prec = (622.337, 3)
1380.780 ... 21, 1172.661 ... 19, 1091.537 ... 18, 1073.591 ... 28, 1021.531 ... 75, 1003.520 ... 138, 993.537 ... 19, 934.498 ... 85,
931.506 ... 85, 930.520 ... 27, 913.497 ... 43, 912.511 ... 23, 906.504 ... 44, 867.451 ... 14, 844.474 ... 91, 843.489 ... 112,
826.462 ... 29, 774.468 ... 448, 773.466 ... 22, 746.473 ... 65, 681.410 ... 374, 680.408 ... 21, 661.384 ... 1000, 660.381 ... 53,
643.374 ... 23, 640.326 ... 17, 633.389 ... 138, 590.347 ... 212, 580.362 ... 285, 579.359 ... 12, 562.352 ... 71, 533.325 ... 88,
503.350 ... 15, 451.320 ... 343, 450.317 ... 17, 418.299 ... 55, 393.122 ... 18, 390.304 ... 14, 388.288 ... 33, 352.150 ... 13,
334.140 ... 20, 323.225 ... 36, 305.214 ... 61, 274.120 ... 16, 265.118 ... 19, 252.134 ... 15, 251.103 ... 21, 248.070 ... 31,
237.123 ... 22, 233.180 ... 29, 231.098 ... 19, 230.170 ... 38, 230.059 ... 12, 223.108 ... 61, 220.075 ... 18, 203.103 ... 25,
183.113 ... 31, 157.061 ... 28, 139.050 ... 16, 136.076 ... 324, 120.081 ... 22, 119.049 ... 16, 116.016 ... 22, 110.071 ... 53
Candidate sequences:
#1 (+304.21)-LDGALC(+57.02)SYTEK(+304.21) [almost certain, 99%]
PTMs: a TMTpro tag on the N-terminus, carbamidomethylation on C6 and a TMTpro tag on K11
Bond coverage: 10 of 10
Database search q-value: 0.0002
Taxon: Rattus norvegicus
Observed mass: 1863.989 Da
Residues the ladder does not order: none
Labelled peaks:
mz,ion
136.076,imm Y
203.103,internal TE-CO
220.075,internal C(+57.02)S-CO
223.108,internal SY-CO
230.059,internal C(+57.02)S-H2O
231.098,internal TE
237.123,internal YT-CO
248.070,internal C(+57.02)S
251.103,internal SY
265.118,internal YT
274.120,internal LC(+57.02)
305.214,intact tag
334.140,internal SYT-H2O
352.150,internal SYT
390.304,a1
418.299,b1
451.320,y1
533.325,b2
562.352,a3
580.362,y2
590.347,b3
633.389,a4
643.374,b4-H2O
661.384,b4
681.410,y3
746.473,a5
774.468,b5
826.462,y4-H2O
844.474,y4
906.504,a6
913.497,y5-H2O
931.506,y5
934.498,b6
993.537,a7
1003.520,b7-H2O
1021.531,b7
1091.537,y6

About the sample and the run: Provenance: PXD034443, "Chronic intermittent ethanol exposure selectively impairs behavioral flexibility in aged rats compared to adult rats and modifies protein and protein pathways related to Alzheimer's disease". The sample is from Rattus norvegicus. The proteins underwent trypsin digestion. The instrument was Q Exactive HF.